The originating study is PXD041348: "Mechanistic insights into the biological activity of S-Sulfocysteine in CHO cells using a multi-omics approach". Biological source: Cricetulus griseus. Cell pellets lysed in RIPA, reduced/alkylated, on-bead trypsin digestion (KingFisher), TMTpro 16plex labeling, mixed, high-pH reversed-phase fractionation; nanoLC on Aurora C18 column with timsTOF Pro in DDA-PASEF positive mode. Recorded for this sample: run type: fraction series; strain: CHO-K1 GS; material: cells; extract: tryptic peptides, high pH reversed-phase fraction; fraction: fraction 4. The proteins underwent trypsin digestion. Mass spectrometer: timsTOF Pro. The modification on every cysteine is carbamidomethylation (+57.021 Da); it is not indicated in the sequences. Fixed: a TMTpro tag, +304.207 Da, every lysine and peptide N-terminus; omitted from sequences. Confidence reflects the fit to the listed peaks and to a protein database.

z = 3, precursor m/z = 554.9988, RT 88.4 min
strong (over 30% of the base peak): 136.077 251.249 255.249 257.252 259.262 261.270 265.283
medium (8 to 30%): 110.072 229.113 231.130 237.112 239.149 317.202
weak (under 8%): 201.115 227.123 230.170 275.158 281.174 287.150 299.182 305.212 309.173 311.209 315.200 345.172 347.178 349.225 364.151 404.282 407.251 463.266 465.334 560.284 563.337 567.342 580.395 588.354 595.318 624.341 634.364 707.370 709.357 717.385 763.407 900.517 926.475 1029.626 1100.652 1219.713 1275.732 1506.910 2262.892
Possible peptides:
1. KYEAFLQR, highly likely
Modified residues: only the fixed ones | Elemental formula: C65[13C]14H125N15[15N]4O19 | Monoisotopic mass: 1661.9750 Da | Backbone bonds with an ion: 4 of 7 | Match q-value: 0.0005 | Protein's organism: Cricetulus griseus | Neutral mass: 1661.975 Da | Order not shown by the fragments: F5-R8
Assigned peaks: 136.077 imm Y | 305.212 tag ion | 309.173 y(5)-NH3++ | 563.337 y(4) | 634.364 y(5) | 763.407 y(6) | 926.475 y(7) | 1029.626 b(3) | 1100.652 b(4)